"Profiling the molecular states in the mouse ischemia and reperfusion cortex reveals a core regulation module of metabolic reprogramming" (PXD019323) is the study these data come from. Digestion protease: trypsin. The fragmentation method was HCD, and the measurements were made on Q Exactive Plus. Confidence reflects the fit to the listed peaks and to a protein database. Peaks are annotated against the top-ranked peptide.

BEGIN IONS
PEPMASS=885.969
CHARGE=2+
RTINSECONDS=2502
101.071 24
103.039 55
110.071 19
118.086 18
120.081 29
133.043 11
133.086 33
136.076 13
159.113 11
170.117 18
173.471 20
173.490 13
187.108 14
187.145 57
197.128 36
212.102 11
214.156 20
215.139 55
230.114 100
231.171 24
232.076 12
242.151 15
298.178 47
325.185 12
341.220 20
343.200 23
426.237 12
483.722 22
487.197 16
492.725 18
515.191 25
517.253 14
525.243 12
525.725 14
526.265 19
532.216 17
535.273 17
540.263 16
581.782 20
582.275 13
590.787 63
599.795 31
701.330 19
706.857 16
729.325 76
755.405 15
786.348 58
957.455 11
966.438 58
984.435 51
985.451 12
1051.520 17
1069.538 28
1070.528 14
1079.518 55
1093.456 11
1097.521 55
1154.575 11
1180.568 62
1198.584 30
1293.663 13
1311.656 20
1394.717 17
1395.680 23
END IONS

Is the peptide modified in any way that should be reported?
Yes. To report: hydroxyisobutyrylation on K5.

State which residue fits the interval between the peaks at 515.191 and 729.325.
Between the peaks lies a gap of 214.134, matching lysine (K) with hydroxyisobutyrylation, for which the residue mass is 214.132.

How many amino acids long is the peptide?
Peptide length = 15 residues.

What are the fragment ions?
m/z 118.086: y1 +V
m/z 231.171: y2 +I
m/z 515.191: b4
m/z 729.325: b5 +K[hydroxyisobutyryl]
m/z 786.348: b6 +G
m/z 984.435: b8 +PT
m/z 492.725: b8++
m/z 1097.521: b9 +I
m/z 1198.584: b10 +T
m/z 599.795: b10++
m/z 1311.656: b11 +L
m/z 706.857: b12++ +T
m/z 341.220: y3-H2O
m/z 966.438: b8-H2O
m/z 483.722: b8-H2O++
m/z 1079.518: b9-H2O
m/z 540.263: b9-H2O++
m/z 1180.568: b10-H2O
m/z 590.787: b10-H2O++
m/z 1293.663: b11-H2O
m/z 1394.717: b12-H2O
m/z 1395.680: b12-NH3
m/z 487.197: a4
m/z 701.330: a5
m/z 1069.538: a9
m/z 187.145: int(TI-CO)
m/z 197.128: int(TI-H2O)
m/z 212.102: int(TQ-H2O)
m/z 214.156: int(QI-CO)
m/z 215.139: int(TI)
m/z 230.114: int(TQ)
m/z 242.151: int(QI)
m/z 343.200: int(LTQ)
m/z 101.071: immonium Q
m/z 110.071: immonium H
m/z 120.081: immonium F

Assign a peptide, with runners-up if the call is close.
FDDHK[hydroxyisobutyryl]GPTITLTQIV (confidence 90%)

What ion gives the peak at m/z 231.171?
m/z 231.171 is due to y2, that is, the last 2 residues (IV), charge 1+.

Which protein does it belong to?
V-type proton ATPase subunit S1 (Atp6ap1, Q9R1Q9), residues 449 to 463.